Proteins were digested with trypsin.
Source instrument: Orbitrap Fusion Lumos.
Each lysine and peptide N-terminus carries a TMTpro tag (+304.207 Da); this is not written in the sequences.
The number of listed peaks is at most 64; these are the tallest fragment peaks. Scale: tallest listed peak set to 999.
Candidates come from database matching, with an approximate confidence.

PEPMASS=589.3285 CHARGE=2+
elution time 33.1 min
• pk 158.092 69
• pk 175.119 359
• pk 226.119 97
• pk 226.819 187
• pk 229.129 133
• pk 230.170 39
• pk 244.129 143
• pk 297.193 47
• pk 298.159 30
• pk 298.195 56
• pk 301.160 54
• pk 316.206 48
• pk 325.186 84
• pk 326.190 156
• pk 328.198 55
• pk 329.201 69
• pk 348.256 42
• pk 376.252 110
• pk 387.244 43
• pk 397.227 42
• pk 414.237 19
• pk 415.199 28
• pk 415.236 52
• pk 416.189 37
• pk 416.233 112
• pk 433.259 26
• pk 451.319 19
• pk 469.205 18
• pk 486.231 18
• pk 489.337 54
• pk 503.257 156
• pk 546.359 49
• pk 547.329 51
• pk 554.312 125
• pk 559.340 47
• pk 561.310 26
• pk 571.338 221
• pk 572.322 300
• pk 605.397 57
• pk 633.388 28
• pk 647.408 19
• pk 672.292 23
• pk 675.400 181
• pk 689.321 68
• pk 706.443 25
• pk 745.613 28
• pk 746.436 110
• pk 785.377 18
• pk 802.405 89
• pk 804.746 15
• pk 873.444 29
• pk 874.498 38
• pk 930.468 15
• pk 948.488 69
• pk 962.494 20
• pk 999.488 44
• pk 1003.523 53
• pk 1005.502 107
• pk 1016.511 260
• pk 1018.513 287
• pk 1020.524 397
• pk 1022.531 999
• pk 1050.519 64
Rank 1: AIGEAQER (0.99)
Modifications: only the fixed ones
Monoisotopic mass: 1176.6423 Da
Mass error: +0.1 ppm
Matched intensity: 22%
Cleavages seen: 7 of 7
Precursor neutral mass: 1176.642 Da
Peak annotations:
* 158.092 = y1-NH3
* 175.119 = y1
* 348.256 = a1
* 376.252 = b1
* 486.231 = y4-NH3
* 489.337 = b2
* 503.257 = y4
* 546.359 = b3
* 647.408 = a4
* 672.292 = y6-NH3
* 675.400 = b4
* 689.321 = y6
* 746.436 = b5
* 785.377 = y7-NH3
* 802.405 = y7
* 874.498 = b6